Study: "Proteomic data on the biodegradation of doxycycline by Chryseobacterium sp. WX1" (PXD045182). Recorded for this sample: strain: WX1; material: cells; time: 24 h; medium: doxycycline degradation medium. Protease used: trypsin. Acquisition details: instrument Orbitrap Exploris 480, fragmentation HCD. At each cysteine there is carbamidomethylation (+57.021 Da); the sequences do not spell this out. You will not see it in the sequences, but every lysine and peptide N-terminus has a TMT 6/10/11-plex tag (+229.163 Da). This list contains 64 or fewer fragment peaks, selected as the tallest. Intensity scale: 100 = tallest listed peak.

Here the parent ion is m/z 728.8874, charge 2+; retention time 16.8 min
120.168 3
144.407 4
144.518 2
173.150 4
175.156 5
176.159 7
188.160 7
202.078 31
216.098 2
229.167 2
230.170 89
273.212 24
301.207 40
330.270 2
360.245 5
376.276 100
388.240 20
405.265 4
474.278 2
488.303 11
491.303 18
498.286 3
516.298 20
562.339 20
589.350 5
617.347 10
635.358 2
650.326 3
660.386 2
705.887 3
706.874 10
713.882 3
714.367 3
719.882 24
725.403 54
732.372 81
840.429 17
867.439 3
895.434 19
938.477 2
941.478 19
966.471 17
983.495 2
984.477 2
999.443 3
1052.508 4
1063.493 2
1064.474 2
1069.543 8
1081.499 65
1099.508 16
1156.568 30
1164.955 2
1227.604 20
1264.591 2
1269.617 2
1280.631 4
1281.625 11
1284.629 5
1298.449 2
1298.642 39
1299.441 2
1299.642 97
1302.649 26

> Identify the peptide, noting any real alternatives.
{"ASQTDYAN[+0.9840]K": 0.99}

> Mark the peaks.
376.276,y1
491.303,y2
562.339,y3
725.403,y4
840.429,y5
941.478,y6
1069.543,y7
1156.568,y8
301.207,b1
388.240,b2
516.298,b3
617.347,b4
732.372,b5
895.434,b6
966.471,b7
1081.499,b8
474.278,y2-NH3
1052.508,y7-NH3
498.286,b3-H2O
714.367,b5-H2O
1063.493,b8-H2O
1064.474,b8-NH3
273.212,a1
360.245,a2
488.303,a3
589.350,a4
867.439,a6
938.477,a7
719.882,precursor-H2O^2
216.098,internal SQ
230.170,cleaved tag

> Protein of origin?
inorganic diphosphatase (AOB46_10870, A0A0N0IW77, Chryseobacterium indologenes), residues 192 to 200.

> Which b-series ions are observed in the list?
b1, b2, b3, b4, b5, b6, b7 and b8.

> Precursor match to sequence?
A theoretical m/z of 728.8878 puts the error at -0.6 ppm.

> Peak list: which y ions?
y1, y2, y3, y4, y5, y6, y7 and y8.